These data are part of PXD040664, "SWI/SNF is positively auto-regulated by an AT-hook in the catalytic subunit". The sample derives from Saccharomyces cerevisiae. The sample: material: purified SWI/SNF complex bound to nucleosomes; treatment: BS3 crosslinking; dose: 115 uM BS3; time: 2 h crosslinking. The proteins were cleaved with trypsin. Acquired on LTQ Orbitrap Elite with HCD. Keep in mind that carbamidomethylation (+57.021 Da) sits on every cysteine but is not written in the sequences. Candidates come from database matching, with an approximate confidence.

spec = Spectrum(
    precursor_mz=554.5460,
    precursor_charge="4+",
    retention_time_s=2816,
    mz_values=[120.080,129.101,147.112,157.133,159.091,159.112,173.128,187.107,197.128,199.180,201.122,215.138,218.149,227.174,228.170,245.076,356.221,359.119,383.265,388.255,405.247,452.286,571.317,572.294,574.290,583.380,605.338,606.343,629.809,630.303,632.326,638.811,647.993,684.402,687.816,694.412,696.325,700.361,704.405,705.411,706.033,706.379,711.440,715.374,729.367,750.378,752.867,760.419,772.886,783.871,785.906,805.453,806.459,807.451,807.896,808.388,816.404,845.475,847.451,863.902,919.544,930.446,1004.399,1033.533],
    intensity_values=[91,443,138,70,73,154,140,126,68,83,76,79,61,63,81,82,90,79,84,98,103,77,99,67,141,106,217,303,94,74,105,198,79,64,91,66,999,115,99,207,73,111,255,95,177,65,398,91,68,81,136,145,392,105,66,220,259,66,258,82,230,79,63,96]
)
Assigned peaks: {"y1+ +K": 147.11, "y3+ +LQ": 388.26, "y5+ +ED": 632.33, "y6+ +K": 760.42, "y7+ +S": 847.45, "y8+ +W": 1033.53, "y9++ +N": 574.29, "y10++ +E": 638.81, "y11++ +D": 696.33, "y12++ +I": 752.87, "y17+++": 706.03, "b2+ +VK": 228.17, "b5+ +ILE": 583.38, "b6+ +Q": 711.44, "b6++": 356.22, "y1-H2O+": 129.10, "y10-H2O++": 629.81, "y10-NH3++": 630.30, "y11-NH3++": 687.82, "y13-H2O++": 807.90, "y13-NH3++": 808.39, "b6-NH3+": 694.41, "int IL-CO": 199.18, "int IL": 227.17, "int DE": 245.08, "int DEN": 359.12, "imm W": 159.09}
Peptide: VKILEQIDENWSKEDLQK (prob. 99%)
Mods: none | Precursor mass error: +0.8 ppm | Explained intensity: 50% | Cleavages seen: 13 of 17 | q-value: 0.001 | Taxon: Saccharomyces cerevisiae | Residues whose order the peaks leave open: I3-E5, E14-D15, L16-Q17